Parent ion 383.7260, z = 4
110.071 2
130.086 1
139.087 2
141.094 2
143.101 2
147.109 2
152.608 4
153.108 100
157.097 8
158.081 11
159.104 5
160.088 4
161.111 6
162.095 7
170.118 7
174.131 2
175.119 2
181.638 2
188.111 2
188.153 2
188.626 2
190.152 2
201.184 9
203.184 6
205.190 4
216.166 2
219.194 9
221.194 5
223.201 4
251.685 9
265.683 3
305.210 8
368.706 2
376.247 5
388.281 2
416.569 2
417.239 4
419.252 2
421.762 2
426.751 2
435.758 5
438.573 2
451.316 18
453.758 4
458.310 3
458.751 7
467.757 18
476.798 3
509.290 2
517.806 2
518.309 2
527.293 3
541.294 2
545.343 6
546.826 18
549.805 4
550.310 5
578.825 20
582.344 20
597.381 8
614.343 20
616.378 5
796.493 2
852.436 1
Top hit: [iTRAQ8plex]-AGM[Oxidation]RPTFK[iTRAQ8plex] (0.99)
Modified residues: an iTRAQ 8-plex tag on the N-terminus, oxidation on M3 and an iTRAQ 8-plex tag on K8 | Molecular formula: C54[13C]14H114N18[15N]2O17S | Precursor error: -3.5 ppm | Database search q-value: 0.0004 | From protein: Nop domain-containing protein (PHATRDRAFT_19552, B7FW92) | Residues: 221-228 | Measured neutral mass: 1530.875 Da | Residues whose order the peaks leave open: none
Marked peaks:
451.316: y1
796.493: y4
476.798: y5++
550.310: y6++
578.825: y7++
376.247: b1
368.706: b4++
417.239: b5++
467.757: b6++
541.294: b7++
546.826: y7-CH4SO++
458.751: b6-H2O++
305.210: cleaved tag

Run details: Taxon: Phaeodactylum tricornutum. Digestion was done with trypsin. Instrument: LTQ Orbitrap Velos.